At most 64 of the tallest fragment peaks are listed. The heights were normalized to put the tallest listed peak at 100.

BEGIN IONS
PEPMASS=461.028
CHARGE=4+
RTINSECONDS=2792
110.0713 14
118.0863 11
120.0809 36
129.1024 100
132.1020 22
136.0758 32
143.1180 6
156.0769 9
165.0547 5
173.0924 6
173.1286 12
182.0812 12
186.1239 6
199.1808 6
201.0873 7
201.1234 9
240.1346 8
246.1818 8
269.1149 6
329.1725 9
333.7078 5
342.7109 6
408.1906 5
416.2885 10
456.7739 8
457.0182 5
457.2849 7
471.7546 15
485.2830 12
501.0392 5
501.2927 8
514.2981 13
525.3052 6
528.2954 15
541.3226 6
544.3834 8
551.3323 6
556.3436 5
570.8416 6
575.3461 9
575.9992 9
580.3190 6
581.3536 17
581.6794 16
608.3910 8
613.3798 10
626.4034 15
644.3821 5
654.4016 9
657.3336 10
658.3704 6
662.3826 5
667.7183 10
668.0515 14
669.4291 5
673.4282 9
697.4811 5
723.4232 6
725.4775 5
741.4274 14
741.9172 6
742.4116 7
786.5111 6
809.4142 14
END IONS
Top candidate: TVRGAKAEEILEKGLKV
P(correct): 99%
Calculated mass: 1840.0782 Da | Explained intensity: 23% | Backbone bonds with an ion: 12 of 16 | From protein: Large ribosomal subunit protein uL5 (RPL11, P62913) | Residues: 73-89 | Protein's organism: Homo sapiens | Measured neutral mass: 1840.083 Da
Peak identities:
118.0863 → y1
173.1286 → a2
201.1234 → b2
246.1818 → y2
333.7078 → b7-H2O++
342.7109 → b7++
416.2885 → y4
456.7739 → p-NH3++++
471.7546 → b9++
485.2830 → b5
528.2954 → b10++
544.3834 → y5
575.3461 → b16+++
613.3798 → b6
673.4282 → y6
741.9172 → b14++
786.5111 → y7

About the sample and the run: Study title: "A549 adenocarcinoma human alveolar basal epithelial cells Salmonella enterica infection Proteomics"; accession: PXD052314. The study covers Escherichia coli and Homo sapiens. Recorded for this sample: strain: A549; material: cells. Measurement was carried out with no protease digestion. Run on Orbitrap Exploris 480, fragmented with HCD.